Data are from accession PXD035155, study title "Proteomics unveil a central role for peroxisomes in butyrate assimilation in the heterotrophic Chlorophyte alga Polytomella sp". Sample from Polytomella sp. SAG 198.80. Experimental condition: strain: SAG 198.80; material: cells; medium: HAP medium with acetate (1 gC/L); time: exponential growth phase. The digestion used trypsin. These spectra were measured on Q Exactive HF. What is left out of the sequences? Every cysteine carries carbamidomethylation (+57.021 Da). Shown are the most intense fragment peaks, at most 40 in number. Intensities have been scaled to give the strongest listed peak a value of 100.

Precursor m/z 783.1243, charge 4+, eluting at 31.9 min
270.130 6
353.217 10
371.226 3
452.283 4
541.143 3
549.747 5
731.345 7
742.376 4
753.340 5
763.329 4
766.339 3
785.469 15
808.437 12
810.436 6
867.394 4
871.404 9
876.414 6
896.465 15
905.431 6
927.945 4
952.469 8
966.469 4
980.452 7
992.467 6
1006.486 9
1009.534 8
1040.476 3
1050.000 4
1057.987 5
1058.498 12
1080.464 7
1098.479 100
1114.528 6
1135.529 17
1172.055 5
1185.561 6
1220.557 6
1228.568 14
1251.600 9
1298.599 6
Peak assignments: 742.376: y6 | 905.431: y7 | 1006.486: y8 | 1135.529: y9 | 871.404: y14^2+ | 927.945: y15^2+ | 992.467: y16^2+ | 1057.987: y17^2+ | 1114.528: y18^2+ | 1228.568: y20^2+
Peptide candidates:
  STVDTAVNNIMEIHQNNIETYQQTTHK [high]
Modified residues: none
Elemental formula: C131H209N39O48S
Precursor mass error: -4.9 ppm
Share of listed intensity explained: 21%
Bond coverage: 10 of 26
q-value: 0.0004
Protein: Uncharacterized protein (PPAR00522_LOCUS7871, A0A7S0V118)
Precursor neutral mass: 3128.468 Da